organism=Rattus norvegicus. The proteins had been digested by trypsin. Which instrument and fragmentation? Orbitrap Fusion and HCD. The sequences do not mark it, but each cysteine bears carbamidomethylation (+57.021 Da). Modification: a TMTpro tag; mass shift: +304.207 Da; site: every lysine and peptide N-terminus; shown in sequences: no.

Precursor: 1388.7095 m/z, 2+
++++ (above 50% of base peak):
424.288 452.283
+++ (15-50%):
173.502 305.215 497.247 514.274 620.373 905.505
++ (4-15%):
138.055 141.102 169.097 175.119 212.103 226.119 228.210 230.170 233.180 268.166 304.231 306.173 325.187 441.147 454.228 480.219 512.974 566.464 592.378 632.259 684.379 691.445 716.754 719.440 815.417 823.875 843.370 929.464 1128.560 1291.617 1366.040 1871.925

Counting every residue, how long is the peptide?
Length: 22 residues.

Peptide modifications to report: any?
No.

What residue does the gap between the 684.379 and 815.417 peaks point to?
The gap equals 131.038 and corresponds to methionine (M), which has a residue mass of 131.040.

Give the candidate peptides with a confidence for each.
FPAVGEPNIQQYAQNMGLPQNR (prob. 0.99)

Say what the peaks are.
141.102 (internal PA-CO), 169.097 (internal PA), 175.119 (y1), 212.103 (internal PN), 226.119 (internal PQ), 268.166 (internal PAV), 305.215 (tag ion), 325.187 (internal PNI), 424.288 (a1), 452.283 (b1), 454.228 (internal EPNI), 497.247 (y4-NH3), 514.274 (y4), 592.378 (a3), 620.373 (b3), 684.379 (y6), 691.445 (a4), 719.440 (b4), 815.417 (y7), 905.505 (b6), 929.464 (y8), 1128.560 (y10), 1291.617 (y11), 1871.925 (y16)

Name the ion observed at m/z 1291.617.
m/z 1291.617, ion y11, the last 11 residues (YAQNMGLPQNR), charge 1+.

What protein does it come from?
UDP-N-acetylglucosamine--peptide N-acetylglucosaminyltransferase 110 kDa subunit (Ogt, P56558), residues 868 to 889.

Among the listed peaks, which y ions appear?
y1, y4, y6, y7, y8, y10, y11 and y16.